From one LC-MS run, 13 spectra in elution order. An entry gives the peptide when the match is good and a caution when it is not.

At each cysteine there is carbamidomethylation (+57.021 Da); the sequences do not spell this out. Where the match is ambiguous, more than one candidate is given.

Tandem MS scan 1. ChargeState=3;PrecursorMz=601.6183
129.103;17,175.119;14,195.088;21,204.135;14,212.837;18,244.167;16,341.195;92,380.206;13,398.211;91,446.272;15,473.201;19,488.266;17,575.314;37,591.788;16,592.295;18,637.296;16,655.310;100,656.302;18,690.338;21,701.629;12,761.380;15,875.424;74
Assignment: no peptide assigned

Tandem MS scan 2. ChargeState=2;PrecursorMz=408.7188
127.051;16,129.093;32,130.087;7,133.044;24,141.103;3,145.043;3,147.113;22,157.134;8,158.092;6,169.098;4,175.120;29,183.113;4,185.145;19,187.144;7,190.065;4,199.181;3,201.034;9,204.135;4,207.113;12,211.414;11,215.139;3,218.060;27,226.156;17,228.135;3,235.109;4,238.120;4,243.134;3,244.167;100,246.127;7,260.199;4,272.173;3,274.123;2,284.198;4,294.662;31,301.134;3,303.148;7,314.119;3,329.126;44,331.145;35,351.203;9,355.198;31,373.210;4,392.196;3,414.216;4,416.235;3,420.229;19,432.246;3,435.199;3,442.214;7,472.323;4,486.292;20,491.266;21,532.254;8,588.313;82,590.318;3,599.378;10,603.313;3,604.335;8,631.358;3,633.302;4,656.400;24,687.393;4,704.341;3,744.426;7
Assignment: not identified

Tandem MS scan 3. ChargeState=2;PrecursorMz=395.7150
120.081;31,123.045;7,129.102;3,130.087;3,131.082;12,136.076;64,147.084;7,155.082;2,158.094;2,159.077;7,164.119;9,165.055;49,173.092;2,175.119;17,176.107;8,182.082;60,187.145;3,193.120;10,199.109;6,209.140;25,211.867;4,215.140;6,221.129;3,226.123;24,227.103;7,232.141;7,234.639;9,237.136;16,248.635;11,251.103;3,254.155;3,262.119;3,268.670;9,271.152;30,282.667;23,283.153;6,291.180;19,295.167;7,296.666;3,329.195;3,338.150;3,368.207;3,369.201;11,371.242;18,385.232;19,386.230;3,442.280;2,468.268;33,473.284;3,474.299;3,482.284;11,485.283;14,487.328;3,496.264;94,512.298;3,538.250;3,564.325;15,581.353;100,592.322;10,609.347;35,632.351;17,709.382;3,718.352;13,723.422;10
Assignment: SAFNPVR
Confidence: 0.50
Other contenders: none
Peaks accounted for: 120.081 F immonium | 131.082 a2 | 158.094 y1-17 | 159.077 b2 | 175.119 y1 | 371.242 y3 | 485.283 y4 | 632.351 y5

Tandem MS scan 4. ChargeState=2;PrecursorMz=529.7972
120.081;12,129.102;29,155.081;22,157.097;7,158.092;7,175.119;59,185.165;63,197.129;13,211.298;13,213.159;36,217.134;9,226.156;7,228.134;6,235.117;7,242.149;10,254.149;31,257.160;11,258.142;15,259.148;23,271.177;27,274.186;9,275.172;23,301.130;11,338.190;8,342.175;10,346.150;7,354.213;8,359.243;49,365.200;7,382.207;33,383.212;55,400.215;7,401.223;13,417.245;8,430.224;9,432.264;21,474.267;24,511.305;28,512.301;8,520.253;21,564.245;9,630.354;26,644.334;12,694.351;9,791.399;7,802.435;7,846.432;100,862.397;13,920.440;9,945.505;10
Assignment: VLGTSETPVR
Confidence: 0.30
Other contenders: none
Peaks accounted for: 158.092 y1-17 | 175.119 y1 | 185.165 a2 | 213.159 b2 | 257.160 y2-17 | 274.186 y2 | 354.213 y3-17 | 846.432 y8

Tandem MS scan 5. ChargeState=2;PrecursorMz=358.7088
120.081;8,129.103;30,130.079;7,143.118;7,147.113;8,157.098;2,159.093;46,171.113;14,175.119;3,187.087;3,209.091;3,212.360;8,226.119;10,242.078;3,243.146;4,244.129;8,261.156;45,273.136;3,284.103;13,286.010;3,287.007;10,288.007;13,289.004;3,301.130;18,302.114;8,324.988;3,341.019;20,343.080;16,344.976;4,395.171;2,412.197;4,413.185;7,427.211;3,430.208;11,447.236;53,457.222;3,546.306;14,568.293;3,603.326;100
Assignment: unknown

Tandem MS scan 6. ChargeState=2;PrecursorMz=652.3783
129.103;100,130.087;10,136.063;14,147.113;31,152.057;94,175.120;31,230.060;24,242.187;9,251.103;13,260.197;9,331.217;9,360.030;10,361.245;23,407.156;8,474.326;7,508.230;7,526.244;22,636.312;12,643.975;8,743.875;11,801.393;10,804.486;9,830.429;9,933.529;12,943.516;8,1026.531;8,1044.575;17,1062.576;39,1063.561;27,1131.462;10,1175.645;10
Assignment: not identified

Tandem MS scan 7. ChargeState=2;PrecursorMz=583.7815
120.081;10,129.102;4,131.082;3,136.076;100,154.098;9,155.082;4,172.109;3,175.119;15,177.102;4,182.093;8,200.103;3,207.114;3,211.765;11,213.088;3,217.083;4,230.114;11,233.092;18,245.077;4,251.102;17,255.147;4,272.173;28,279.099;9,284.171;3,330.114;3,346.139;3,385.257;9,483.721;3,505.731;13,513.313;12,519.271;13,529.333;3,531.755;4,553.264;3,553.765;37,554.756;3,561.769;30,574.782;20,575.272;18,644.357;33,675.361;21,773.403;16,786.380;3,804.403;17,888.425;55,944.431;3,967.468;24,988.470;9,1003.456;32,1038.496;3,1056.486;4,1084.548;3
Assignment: unidentified

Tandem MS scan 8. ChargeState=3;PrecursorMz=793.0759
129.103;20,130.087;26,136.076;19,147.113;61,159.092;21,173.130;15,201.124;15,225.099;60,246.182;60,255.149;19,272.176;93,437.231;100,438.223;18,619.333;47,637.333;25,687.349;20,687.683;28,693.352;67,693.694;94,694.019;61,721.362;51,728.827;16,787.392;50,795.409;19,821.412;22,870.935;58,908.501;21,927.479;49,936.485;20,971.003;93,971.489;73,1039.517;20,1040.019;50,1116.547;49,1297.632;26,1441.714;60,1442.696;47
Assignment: unidentified

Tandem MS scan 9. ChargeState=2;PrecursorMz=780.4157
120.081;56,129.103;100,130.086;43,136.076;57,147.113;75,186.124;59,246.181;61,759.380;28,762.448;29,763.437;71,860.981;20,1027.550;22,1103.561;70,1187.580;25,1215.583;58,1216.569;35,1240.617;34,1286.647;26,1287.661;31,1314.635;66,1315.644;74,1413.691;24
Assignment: unknown

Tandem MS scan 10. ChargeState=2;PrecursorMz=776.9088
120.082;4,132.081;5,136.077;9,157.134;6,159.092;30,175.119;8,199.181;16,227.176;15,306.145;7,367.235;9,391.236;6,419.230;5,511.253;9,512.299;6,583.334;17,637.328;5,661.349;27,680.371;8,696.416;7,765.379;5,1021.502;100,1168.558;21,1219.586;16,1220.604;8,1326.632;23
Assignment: ILSAFPEDLSAYAR
Confidence: 0.90
Other contenders: none
Peaks accounted for: 120.082 F immonium | 136.077 Y immonium | 175.119 y1 | 199.181 a2 | 227.176 b2 | 306.145 SAF internal | 367.235 b4-18 | 419.230 LSAF internal | 511.253 y9^2+ | 680.371 y6 | 1021.502 y9 | 1168.558 y10 | 1326.632 y12

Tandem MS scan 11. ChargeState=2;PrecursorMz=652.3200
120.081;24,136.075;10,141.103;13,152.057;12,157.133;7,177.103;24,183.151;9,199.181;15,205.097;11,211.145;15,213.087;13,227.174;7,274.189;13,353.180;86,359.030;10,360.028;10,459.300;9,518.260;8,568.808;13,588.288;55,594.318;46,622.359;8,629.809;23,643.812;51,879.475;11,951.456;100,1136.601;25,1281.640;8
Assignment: unidentified

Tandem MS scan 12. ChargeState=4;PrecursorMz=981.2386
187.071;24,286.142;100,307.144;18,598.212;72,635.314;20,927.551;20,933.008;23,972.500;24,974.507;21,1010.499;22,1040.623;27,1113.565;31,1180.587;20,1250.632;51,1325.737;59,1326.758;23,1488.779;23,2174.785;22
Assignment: DAVVAEPELGLGPLHTAYDDKGNAYTTLFIDSQICK
Confidence: 0.60
Other contenders: none
Peaks accounted for: 187.071 b2 | 286.142 b3 | 307.144 y2 | 635.314 y5 | 1010.499 y8

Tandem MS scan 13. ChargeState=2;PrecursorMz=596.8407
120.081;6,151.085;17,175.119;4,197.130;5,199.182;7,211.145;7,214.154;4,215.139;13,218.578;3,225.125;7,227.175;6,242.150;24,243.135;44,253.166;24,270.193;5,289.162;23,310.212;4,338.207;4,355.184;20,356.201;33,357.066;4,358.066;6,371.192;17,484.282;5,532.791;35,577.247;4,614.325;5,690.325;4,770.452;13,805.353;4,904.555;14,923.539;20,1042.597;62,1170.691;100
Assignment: no peptide assigned

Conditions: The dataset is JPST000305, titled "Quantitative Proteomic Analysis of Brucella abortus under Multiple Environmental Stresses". Source species: Brucella abortus. Conditions of this sample: strain: 104-M; material: cells. Proteolysis was carried out with trypsin. Instrument of acquisition: Q Exactive.